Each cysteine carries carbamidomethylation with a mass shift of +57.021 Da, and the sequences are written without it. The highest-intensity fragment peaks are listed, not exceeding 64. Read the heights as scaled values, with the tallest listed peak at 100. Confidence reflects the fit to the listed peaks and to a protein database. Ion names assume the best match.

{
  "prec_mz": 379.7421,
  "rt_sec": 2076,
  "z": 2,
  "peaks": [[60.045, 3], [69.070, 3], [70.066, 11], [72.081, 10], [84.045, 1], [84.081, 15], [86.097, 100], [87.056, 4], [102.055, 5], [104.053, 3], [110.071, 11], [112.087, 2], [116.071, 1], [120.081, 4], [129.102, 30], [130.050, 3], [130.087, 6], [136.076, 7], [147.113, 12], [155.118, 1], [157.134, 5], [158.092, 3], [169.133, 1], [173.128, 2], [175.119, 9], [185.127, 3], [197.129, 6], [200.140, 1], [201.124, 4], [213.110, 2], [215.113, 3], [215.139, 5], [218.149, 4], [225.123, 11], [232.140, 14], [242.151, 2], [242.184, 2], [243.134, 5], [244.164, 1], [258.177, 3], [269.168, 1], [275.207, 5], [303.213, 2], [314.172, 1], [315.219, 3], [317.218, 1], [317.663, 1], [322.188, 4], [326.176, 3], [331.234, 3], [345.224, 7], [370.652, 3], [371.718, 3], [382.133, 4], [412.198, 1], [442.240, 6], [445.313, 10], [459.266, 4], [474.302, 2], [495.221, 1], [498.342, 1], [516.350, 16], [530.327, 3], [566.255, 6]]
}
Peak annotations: 147.113 is y1, 275.207 is y2, 445.313 is y4, 516.350 is y5, 315.219 is y6 2+, 130.050 is b1, 243.134 is b2, 314.172 is b3, 129.102 is y1-H2O, 130.087 is y1-NH3, 225.123 is b2-H2O, 102.055 is a1, 215.139 is a2, 242.151 is int. LAG, 242.184 is int. LK, 60.045 is immonium S, 84.081 is immonium K-NH3, 86.097 is immonium L/I
Proposed peptide: [Acetyl]-SLAGLKK [near certain, 99%]
Bonds covered: 5 of 6; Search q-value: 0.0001; Species: Dreissena polymorpha; Residues the ladder does not order: G4-L5
Another precursor seems to contribute: ALHEDLNIGR [z=3] - 175.119 is y1, 185.127 is b2, 232.140 is y2, 322.188 is b3, 345.224 is y3, 459.266 is y4, 566.255 is b5

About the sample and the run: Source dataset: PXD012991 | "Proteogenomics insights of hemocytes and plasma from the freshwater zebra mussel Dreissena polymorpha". organism=Dreissena polymorpha. Digestion enzyme: trypsin. MS/MS acquired on Q Exactive.